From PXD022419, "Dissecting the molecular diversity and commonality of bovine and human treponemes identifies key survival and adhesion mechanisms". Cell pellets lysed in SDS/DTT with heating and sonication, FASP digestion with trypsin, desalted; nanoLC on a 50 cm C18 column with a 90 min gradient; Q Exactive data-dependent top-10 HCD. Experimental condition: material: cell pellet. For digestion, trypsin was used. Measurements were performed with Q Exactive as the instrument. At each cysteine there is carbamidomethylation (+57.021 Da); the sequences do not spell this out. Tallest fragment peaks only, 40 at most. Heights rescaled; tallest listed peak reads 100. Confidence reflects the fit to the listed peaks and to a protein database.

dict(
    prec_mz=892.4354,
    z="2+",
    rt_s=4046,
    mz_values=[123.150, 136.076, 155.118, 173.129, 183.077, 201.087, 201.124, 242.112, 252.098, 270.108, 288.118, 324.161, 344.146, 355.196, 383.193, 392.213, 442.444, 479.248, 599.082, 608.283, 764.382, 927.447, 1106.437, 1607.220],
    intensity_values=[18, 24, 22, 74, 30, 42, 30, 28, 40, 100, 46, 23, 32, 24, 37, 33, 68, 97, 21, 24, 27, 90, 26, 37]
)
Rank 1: EASLLDDIYGVESGSTK (confidence 90%)
Modified residues: none; Precursor error: +2.2 ppm; Explained intensity: 69%; Backbone bonds with an ion: 7 of 16; From protein: ABC3 transporter permease protein domain-containing protein (HMPREF9195_02238, A0AA87NK90); Location: 62-78; Stretches of unproven order: E1-A2, L4-I8, G10-V11, G14-K17
Annotation:
- 136.076: Imm-Y
- 173.129: int(SL-28)
- 183.077: b(2)-18
- 201.087: b(2)
- 201.124: int(SL)
- 270.108: b(3)-18
- 288.118: b(3)
- 344.146: int(LDD)
- 383.193: b(4)-18
- 392.213: y(4)
- 479.248: y(5)
- 608.283: y(6)
- 764.382: y(8)
- 927.447: y(9)